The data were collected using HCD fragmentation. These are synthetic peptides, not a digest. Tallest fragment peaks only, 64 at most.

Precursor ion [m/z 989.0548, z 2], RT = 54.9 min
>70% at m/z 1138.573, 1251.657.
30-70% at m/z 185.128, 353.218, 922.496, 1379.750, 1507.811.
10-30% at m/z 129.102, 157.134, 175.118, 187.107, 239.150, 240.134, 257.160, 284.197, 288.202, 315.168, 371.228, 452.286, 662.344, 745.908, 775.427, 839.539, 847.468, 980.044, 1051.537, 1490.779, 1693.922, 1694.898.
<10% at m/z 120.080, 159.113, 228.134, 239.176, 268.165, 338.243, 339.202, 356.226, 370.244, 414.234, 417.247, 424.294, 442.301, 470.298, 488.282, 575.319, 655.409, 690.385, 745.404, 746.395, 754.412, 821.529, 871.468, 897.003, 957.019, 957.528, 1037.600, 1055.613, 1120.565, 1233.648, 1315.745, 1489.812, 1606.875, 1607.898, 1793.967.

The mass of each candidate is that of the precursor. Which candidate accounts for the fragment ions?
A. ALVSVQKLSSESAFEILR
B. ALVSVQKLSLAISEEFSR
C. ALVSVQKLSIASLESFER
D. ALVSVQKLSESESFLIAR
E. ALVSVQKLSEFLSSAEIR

(E)

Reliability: 99%
Labelled peaks: imm(F) = 120.080; a2 = 157.134; internal VS-CO = 159.113; y1 = 175.118; b2 = 185.128; internal VS = 187.107; internal VQ = 228.134; internal QK = 257.160; b3 = 284.197; y2 = 288.202; internal SVQ = 315.168; b4-H2O = 353.218; internal VQK = 356.226; internal QKL = 370.244; b4 = 371.228; internal VSVQ = 414.234; y3 = 417.247; a5 = 442.301; b5-H2O = 452.286; b5 = 470.298; y4 = 488.282; y5 = 575.319; y6 = 662.344; y12(2+) = 690.385; b14(2+) = 745.404; y13-NH3(2+) = 745.908; y13(2+) = 754.412; y7 = 775.427; b8-H2O = 821.529; b8 = 839.539; y15(2+) = 847.468; y16(2+) = 897.003; y8 = 922.496; precursor-H2O(2+) = 980.044; b10-H2O = 1037.600; y9 = 1051.537; b10 = 1055.613; y10-H2O = 1120.565; y10 = 1138.573; y11-H2O = 1233.648; y11 = 1251.657; b12 = 1315.745; y12 = 1379.750; b14 = 1489.812; y13-NH3 = 1490.779; y13 = 1507.811; y14 = 1606.875; y15 = 1693.922